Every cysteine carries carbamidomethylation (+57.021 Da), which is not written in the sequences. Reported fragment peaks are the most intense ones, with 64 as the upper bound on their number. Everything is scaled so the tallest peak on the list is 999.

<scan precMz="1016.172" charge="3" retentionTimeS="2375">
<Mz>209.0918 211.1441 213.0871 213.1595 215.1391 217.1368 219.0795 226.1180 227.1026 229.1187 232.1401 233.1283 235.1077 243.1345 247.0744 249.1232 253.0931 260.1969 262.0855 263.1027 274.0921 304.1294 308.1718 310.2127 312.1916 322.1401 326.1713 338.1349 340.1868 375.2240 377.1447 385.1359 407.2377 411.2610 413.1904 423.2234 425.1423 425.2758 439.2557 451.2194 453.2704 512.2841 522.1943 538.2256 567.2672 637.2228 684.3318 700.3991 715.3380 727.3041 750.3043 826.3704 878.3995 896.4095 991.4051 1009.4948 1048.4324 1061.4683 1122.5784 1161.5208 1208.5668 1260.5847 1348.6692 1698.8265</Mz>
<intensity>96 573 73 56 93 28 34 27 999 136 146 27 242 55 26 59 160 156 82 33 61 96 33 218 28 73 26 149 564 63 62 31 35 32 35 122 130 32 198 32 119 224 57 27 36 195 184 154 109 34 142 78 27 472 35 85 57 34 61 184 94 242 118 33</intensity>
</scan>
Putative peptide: YASICQMHGIVPIVEPEILPDGDHDLK
ID confidence: 0.99
Modified residues: only the fixed ones | Formula: C135H212N34O42S2 | Monoisotopic mass: 3045.4940 Da | Share of listed intensity explained: 50% | Cleavages seen: 14 of 26 | Residues the ladder does not order: Y1-A2, I4-H8, P12-E15, P16-E17, P20-D21, G22-D23, L26-K27
Annotated peaks: b2 235.1077, y2 260.1969, b3-H2O 304.1294, int. HGI 308.1718, int. IVP 310.2127, b3 322.1401, int. VEP 326.1713, int. PEI 340.1868, y3 375.2240, int. PDGD 385.1359, int. HGIV 407.2377, int. DGDH 425.1423, int. PIVE 439.2557, int. PEIL 453.2704, y4 512.2841, int. PDGDH 522.1943, int. PDGDHD 637.2228, y6 684.3318, y8-H2O 878.3995, y8 896.4095, b8 991.4051, y9 1009.4948, b9 1048.4324, y10 1122.5784, b10 1161.5208, b11 1260.5847, y12 1348.6692, b15 1698.8265

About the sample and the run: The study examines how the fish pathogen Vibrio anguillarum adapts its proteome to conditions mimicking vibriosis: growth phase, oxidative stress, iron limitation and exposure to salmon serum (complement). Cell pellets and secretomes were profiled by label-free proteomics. The proteins were cleaved with trypsin. Acquired on Q Exactive with HCD.